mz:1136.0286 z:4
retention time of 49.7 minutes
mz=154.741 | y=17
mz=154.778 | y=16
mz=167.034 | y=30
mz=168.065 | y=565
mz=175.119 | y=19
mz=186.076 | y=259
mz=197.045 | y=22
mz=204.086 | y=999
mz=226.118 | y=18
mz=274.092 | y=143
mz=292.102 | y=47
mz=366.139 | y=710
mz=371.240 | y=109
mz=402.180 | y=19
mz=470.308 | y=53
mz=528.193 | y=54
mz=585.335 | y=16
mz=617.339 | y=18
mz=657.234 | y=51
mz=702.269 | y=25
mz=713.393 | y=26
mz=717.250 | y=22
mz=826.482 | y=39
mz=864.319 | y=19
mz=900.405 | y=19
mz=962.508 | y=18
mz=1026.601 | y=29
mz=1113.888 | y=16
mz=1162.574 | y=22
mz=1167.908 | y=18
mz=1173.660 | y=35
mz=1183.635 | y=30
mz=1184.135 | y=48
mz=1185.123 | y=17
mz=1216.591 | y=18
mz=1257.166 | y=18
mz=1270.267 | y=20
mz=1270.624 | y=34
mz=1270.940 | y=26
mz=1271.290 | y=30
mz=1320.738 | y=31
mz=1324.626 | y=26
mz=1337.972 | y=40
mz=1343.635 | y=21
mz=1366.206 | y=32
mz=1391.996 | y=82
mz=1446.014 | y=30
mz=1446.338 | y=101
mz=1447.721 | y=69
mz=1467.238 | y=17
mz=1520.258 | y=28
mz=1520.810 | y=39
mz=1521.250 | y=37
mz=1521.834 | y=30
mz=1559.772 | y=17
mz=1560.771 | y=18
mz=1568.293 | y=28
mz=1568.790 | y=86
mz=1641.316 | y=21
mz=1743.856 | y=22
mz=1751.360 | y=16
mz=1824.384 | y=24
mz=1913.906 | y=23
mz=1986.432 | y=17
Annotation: 204.086 [ox HexNAc]; 366.139 [ox HexHexNAc]; 168.065 [ox HexNAc-2H2O]; 186.076 [ox HexNAc-H2O]; 371.240 [y3+]; 528.193 [ox Hex2HexNAc]; 470.308 [y4+]; 1184.135 [Y1++ 13C]; 826.482 [y7+]; 1173.660 [y10+]; 1366.206 [Y3++]; 1320.738 [y11+]; 1183.635 [Y1++]; 1026.601 [y9+]; 713.393 [y6+]; 175.119 [y1+]; 585.335 [y5+]
Best hit: VSNQTLSLFFTVLQDVPVR with an N-glycan of about 2378 Da, composition not settled, good
Precursor neutral mass: 4540.085 Da

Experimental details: Recorded for this sample: material: plasma. Digestion protease: trypsin. Fragmentation mode: HCD.